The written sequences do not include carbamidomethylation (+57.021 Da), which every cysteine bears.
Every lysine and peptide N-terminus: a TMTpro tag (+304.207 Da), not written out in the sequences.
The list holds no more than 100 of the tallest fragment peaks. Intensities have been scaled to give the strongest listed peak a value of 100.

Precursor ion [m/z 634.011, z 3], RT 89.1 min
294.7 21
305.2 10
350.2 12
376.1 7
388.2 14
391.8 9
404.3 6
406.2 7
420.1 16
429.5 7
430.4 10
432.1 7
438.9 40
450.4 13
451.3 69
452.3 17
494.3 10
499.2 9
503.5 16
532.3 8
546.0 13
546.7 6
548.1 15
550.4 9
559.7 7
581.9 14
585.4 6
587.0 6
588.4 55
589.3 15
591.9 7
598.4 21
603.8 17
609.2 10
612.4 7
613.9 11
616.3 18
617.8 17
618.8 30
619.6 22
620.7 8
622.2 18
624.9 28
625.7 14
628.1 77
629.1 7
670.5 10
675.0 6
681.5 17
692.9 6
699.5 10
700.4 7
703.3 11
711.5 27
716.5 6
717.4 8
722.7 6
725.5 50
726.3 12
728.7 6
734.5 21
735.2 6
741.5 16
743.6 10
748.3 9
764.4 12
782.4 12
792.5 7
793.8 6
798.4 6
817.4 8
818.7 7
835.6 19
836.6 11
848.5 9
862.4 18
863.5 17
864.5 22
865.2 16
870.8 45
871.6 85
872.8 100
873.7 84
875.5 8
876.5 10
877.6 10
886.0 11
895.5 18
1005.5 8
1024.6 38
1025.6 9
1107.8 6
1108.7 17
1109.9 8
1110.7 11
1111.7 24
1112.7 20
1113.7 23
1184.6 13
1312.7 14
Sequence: TFQTLECQHK
Match probability: 0.99
Modified residues: only the fixed ones; Formula: C71[13C]14H136N18[15N]4O24S; Monoisotopic mass: 1899.0170 Da; Intensity explained: 30%; Cleavages seen: 8 of 9; Source protein: Telomere-associated protein RIF1 (RIF1, Q5UIP0); Organism: Homo sapiens; Measured neutral mass: 1899.011 Da
Peaks accounted for: 451.3 y1, 588.4 y2, 876.5 y4, 438.9 y4 2+, 1005.5 y5, 503.5 y5 2+, 559.7 y6 2+, 499.2 y9 3+, 406.2 b1, 681.5 b3, 782.4 b4, 895.5 b5, 1024.6 b6, 1184.6 b7, 1312.7 b8, 725.5 b9 2+, 699.5 y3-NH3, 764.4 b4-H2O, 628.1 precursor-H2O 3+, 452.3 y1 13C, 589.3 y2 13C, 1025.6 b6 13C

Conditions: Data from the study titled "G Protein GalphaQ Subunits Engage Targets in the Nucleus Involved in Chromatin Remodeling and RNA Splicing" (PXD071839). The sample derives from Homo sapiens. Sample details: strain: HEK293A; material: cells; extract: streptavidin pulldown of biotinylated proteins; multiplexed conditions: Galphaq(Q209L)-TurboID, Galphaq(wild type)-TurboID, TurboID-CaaX control. Digestion protease: trypsin. For these measurements the instrument was Orbitrap Fusion and fragmentation was done by CID. Expect fragment mass errors of up to 0.5 m/z.